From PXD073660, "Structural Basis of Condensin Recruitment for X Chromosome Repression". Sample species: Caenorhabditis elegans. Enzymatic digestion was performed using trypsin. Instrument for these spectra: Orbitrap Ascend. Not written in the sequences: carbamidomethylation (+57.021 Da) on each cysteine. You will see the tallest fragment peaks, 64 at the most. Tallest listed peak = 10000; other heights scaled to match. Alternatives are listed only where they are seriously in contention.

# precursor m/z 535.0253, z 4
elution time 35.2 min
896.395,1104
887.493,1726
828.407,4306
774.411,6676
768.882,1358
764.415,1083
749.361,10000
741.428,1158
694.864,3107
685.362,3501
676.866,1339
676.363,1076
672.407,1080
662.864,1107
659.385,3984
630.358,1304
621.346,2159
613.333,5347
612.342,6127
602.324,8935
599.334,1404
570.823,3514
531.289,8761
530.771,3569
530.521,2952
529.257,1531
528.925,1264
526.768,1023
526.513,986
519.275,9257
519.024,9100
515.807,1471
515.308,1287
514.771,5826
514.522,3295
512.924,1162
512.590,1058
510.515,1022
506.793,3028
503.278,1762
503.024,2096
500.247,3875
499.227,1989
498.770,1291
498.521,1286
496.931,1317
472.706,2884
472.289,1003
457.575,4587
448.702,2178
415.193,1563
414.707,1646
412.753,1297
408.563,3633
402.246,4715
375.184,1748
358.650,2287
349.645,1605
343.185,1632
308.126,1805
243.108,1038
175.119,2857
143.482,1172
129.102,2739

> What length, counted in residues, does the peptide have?
18 residues in total.

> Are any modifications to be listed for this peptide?
Yes, namely oxidation on M12 and oxidation on M13.

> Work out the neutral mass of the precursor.
By the relation M = (m/z − 1.00728) × 4, M is 2136.072 Da.

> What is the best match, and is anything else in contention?
RVDELKGTLQTM[Oxidation]M[Oxidation]AENIR (almost certain)

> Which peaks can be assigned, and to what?
  175.119 y1
  343.185 y6-CH4SO²⁺
  375.184 y6²⁺
  402.246 y3
  448.702 y7²⁺
  499.227 y8²⁺
  500.247 b4
  506.793 b9²⁺
  512.590 b13³⁺
  512.924 b13³⁺ M+1
  519.024 prec-CH4SO⁴⁺
  519.275 prec-CH4SO⁴⁺ M+1
  530.521 prec-H2O⁴⁺
  530.771 prec-NH3⁴⁺
  531.289 y4
  570.823 b10²⁺
  602.324 y5
  612.342 b11-H2O²⁺
  613.333 b5
  621.346 b11²⁺
  685.362 y6-CH4SO
  694.864 b12²⁺
  741.428 b6
  749.361 y6
  896.395 y7

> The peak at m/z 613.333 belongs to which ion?
m/z 613.333 = b5; the first 5 residues (RVDEL), charge 1+.

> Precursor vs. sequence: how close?
With a calculated m/z of 535.0240, the error comes to +2.5 ppm.

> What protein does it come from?
Chromosome condensation protein dpy-27 (dpy-27, P48996), residues 528 to 545.

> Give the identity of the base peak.
The ion at m/z 749.361 is y6, corresponding to the last 6 residues (MAENIR), charge 1+.